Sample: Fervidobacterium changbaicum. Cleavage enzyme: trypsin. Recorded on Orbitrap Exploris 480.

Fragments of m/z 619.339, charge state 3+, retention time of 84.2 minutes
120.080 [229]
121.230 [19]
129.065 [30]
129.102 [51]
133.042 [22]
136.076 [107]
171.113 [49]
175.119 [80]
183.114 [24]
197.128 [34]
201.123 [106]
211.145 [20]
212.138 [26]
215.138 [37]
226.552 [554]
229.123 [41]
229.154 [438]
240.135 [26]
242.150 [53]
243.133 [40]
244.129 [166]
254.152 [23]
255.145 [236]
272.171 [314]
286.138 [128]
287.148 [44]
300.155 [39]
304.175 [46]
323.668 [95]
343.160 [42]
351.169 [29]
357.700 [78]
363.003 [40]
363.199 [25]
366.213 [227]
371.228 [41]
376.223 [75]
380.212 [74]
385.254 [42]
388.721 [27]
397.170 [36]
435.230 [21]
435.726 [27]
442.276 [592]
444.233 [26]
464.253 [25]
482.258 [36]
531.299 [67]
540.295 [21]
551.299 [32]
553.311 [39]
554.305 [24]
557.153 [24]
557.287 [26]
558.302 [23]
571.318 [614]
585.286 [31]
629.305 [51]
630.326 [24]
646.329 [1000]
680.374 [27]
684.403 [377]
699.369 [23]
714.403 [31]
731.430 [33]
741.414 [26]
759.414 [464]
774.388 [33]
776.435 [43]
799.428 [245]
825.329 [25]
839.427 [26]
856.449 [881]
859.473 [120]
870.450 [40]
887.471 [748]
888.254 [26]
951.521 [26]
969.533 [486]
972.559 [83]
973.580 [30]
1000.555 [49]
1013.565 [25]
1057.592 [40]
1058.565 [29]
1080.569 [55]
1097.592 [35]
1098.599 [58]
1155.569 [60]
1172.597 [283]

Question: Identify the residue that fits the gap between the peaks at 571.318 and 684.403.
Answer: Spacing 113.085 -> leucine or isoleucine (L/I), residue mass 113.084.

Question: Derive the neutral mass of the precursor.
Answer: A neutral mass of 1854.995 Da follows from (m/z − 1.00728) × 3.

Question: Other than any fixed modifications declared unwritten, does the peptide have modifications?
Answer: No modification to report.

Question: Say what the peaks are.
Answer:
ion	m/z
b5	646.329
y8	856.449
b7	887.471
y5	571.318
y4	442.276
y9	969.533
b6	759.414
y6	684.403
y2	272.171
b10	1172.597
y7	799.428
y2-NH3	255.145
immonium F	120.080
LGD internal	286.138
a7	859.473
b5^2	323.668
a8	972.559
y1	175.119
b6^2	380.212
b4	531.299
b10-NH3	1155.569
y10-NH3	1080.569
LQ internal	242.150
b5-NH3	629.305
LG internal	171.113
b8	1000.555
b2	304.175
b2-NH3	287.148
y3	385.254
IND internal	343.160
b7-NH3	870.450
IE internal	243.133
IEG internal	300.155
y5-H2O	553.311
IE-CO internal	215.138
y10	1097.592
b7-NH3^2	435.726
y8-NH3	839.427
y9-H2O	951.521
b7-H2O^2	435.230
y10-H2O^2	540.295
IP internal	211.145

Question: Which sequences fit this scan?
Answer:
1. FRINDLQLGDIEGIPR	0.99

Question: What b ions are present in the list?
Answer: b2, b4, b5, b6, b7, b8 and b10.

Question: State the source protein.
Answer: Hydroxylamine reductase (hcp, A0ABX5QUP9), residues 315 to 330.